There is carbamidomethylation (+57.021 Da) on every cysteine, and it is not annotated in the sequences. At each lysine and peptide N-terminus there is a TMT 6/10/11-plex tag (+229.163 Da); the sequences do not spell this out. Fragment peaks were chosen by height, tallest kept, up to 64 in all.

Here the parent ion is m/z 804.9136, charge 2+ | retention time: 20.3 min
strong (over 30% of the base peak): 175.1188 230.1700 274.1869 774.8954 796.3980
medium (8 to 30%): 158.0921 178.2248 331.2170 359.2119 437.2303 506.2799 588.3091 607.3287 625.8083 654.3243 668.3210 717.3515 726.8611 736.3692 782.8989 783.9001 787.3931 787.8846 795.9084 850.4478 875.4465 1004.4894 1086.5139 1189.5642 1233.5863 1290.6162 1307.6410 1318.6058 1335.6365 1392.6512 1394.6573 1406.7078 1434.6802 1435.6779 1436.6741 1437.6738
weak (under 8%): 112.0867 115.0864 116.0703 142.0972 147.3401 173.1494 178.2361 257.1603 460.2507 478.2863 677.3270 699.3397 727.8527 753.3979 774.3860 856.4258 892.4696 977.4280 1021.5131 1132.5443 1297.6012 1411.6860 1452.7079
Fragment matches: 796.3980 (precursor-NH3++) | 274.1869 (y2) | 175.1188 (y1) | 230.1700 (tag ion) | 1335.6365 (b9) | 1307.6410 (a9) | 359.2119 (b1) | 625.8083 (y10++) | 668.3210 (b9++) | 588.3091 (y5) | 736.3692 (b4) | 331.2170 (a1) | 1004.4894 (b6-NH3) | 717.3515 (y6) | 875.4465 (b5-NH3) | 795.9084 (precursor-H2O++) | 506.2799 (b2) | 607.3287 (b3) | 1233.5863 (y10-NH3) | 1318.6058 (b9-NH3) | 1189.5642 (b8-NH3) | 1086.5139 (y9-NH3) | 158.0921 (y1-NH3) | 437.2303 (y7++) | 257.1603 (y2-NH3) | 856.4258 (y7-NH3) | 112.0867 (imm. R-NH3) | 460.2507 (y4) | 478.2863 (a2) | 699.3397 (y6-H2O) | 892.4696 (b5) | 1021.5131 (b6) | 1132.5443 (b7-NH3)
ID: EFTEREQGEVR (99%)
Molecular formula: C65[13C]4H110N19[15N]O24
Precursor error: +1.2 ppm
Explained intensity: 66%
Bond coverage: 9 of 10
Source protein: Ubiquitin carboxyl-terminal hydrolase isozyme L1 (Uchl1, Q00981)
Taxon: Rattus norvegicus
Order taken from the database: G8-E9

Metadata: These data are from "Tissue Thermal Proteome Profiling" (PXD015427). In terms of species, the sample is from Rattus norvegicus. Heated tissue or blood lysates processed with modified SP3, trypsin digestion, TMT10 labelling; shotgun LC-MS/MS on Q Exactive and Orbitrap Fusion Lumos. Enzyme used for proteolysis: trypsin. MS2 fragmentation method: HCD.